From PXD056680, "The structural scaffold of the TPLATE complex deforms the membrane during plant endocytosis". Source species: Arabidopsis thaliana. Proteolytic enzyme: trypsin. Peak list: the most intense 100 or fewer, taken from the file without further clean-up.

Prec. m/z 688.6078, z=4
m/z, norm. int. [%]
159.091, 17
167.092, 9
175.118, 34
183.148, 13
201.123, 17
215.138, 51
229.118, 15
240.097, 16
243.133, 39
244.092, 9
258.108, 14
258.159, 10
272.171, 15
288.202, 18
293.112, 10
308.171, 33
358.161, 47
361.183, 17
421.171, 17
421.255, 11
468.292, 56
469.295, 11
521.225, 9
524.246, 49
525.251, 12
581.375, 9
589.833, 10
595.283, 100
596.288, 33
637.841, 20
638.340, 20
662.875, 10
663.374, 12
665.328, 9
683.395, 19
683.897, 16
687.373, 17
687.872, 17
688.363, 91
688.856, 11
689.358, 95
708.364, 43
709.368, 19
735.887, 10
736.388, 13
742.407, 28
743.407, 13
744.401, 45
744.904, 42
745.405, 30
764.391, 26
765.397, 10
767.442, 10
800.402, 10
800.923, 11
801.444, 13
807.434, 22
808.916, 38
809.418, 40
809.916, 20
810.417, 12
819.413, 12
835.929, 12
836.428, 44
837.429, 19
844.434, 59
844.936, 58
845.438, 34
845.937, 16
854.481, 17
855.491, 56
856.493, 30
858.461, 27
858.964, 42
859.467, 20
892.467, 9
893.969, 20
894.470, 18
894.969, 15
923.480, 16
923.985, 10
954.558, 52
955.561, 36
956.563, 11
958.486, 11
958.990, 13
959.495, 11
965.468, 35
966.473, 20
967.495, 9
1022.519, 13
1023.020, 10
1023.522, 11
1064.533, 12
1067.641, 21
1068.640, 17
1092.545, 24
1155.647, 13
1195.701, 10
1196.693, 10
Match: LH(+57.02)LDEVKPEGVVNEAVEQIAYADR (confidence 65%) / (+57.02)-LHLDEVKPEGVVNEAVEQIAYADR (confidence 10%) / anything else (confidence 25%)
Same sequence; the site is what is uncertain.
Measured neutral mass: 2750.402 Da
Interpreted peaks for the first candidate: y1 at 175.118 | b2 at 308.171 | int(LDE) at 358.161 | y3 at 361.183 | int(AYAD) at 421.171 | b3 at 421.255 | y4 at 524.246 | y4 13C at 525.251 | y5 at 595.283 | y5 13C at 596.288 | b11 2+ at 637.841 | b11 2+ 13C at 638.340 | b5 at 665.328 | y6 at 708.364 | y6 13C at 709.368 | b13-NH3 2+ at 735.887 | b13-NH3 2+ 13C at 736.388 | b13 2+ at 744.401 | b13 2+ 13C at 744.904 | b13 2+ 13C2 at 745.405 | b6 at 764.391 | b6 13C at 765.397 | b14-NH3 2+ at 800.402 | b14 2+ at 808.916 | b14 2+ 13C at 809.418 | b14 2+ 13C2 at 809.916 | b14 2+ 13C3 at 810.417 | b15-NH3 2+ at 835.929 | y7 at 836.428 | y7 13C at 837.429 | b15 2+ at 844.434 | b15 2+ 13C at 844.936 | b15 2+ 13C2 at 845.438 | b15 2+ 13C3 at 845.937 | b16 2+ at 893.969 | b16 2+ 13C at 894.470 | b16 2+ 13C2 at 894.969 | b17 2+ at 958.486 | b17 2+ 13C at 958.990 | b17 2+ 13C2 at 959.495 | y8 at 965.468 | y8 13C at 966.473 | b18 2+ at 1022.519 | b18 2+ 13C at 1023.020 | b18 2+ 13C2 at 1023.522 | y9 at 1064.533